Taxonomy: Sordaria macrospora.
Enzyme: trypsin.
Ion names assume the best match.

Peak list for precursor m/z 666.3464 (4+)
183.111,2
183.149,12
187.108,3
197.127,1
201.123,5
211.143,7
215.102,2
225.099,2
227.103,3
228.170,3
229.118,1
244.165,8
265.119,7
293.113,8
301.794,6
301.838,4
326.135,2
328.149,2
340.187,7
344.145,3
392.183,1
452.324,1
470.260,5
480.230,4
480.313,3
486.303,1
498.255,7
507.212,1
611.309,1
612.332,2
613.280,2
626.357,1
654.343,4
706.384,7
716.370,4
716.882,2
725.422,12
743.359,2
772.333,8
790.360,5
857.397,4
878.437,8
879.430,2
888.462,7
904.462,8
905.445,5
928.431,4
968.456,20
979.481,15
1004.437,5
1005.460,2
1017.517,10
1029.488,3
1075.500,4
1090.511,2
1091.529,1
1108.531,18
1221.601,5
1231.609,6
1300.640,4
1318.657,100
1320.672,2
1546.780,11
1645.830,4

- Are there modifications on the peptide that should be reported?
  No reportable modification.

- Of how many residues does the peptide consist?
  It has 24 residues.

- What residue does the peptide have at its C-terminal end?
  That is lysine (K).

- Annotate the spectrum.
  {"187.108": "int VD-CO", "201.123": "int EV-CO", "211.143": "b2-NH3", "215.102": "int VD", "227.103": "int PE", "228.170": "b2", "229.118": "int EV", "244.165": "y2", "265.119": "int YE-CO", "293.113": "int YE", "326.135": "int EVD-H2O", "328.149": "int PET", "340.187": "int PLE", "344.145": "int EVD", "392.183": "int YEV", "486.303": "y4", "498.255": "int PETGI", "611.309": "y11++", "612.332": "b6", "613.280": "int PLETGD", "706.384": "y6", "716.370": "y13++", "725.422": "b7", "878.437": "y8", "879.430": "y16-NH3++", "979.481": "y9", "1017.517": "b9", "1090.511": "y10-H2O", "1108.531": "y10", "1221.601": "y11", "1231.609": "b11", "1300.640": "y12-H2O", "1318.657": "y12", "1546.780": "y14", "1645.830": "y15"}

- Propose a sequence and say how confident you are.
  VKPETGIYEVDIPLETGDGYNKPK
Confidence in the match: 99%
Not ruled out: n/a

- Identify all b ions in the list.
  b2, b6, b7, b9 and b11.

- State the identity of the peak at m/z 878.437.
  That peak, m/z 878.437, is y8: the last 8 residues (GDGYNKPK), charge 1+.